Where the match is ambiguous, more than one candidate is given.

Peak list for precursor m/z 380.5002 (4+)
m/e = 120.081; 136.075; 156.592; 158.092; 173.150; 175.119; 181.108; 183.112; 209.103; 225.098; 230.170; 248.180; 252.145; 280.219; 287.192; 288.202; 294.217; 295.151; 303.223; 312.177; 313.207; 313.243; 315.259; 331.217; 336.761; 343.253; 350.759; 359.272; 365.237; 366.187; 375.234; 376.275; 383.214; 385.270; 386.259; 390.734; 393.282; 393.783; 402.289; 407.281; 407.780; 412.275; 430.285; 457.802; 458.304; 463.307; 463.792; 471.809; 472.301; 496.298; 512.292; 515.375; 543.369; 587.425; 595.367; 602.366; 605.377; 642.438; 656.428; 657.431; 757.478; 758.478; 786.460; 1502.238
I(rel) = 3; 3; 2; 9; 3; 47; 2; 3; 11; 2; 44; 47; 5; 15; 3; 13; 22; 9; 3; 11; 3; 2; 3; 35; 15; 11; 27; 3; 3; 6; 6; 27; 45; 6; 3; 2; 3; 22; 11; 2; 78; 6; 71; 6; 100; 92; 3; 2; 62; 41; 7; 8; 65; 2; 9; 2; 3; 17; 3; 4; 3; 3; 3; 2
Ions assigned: y1 +K(tmt) at 376.275, y2 +S at 463.307, b1 +(tmt)-K(tmt) at 587.425, b1^2 at 294.217, b2^2 +L at 350.759, b3^2 +N at 407.780, b4^2 +E at 472.301, b4-NH3^2 at 463.792, whole tag at 230.170
Potential peptides:
  (tmt)-K(tmt)LNEISK(tmt), strong, 90%
  (tmt)-K(tmt)LNELSK(tmt), very weak, 5%
Monoisotopic mass: 1517.9750 Da
Mass error: -2.1 ppm
Matched intensity: 33%
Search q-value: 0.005
Neutral mass: 1517.972 Da
Order taken from the database: none
Probably mixed in: (tmt)-TVLVIAHR/3 at m/z 379.92, with y1 at 175.119, y2 at 312.177, y3 at 383.214, b2 at 430.285, y4 at 496.298, b3 at 543.369, y5 at 595.367, b4 at 642.438

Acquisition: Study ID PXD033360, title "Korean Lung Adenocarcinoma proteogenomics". In terms of species, the sample is from Homo sapiens. Recorded for this sample: material: lung tissue; clinical group: never-smoker lung adenocarcinoma without EGFR or ALK alteration; extract: tryptic peptides, high-pH reversed-phase fraction, global proteome; fraction: 19. Cleaved with trypsin. The instrument was Q Exactive, and the fragmentation method was HCD.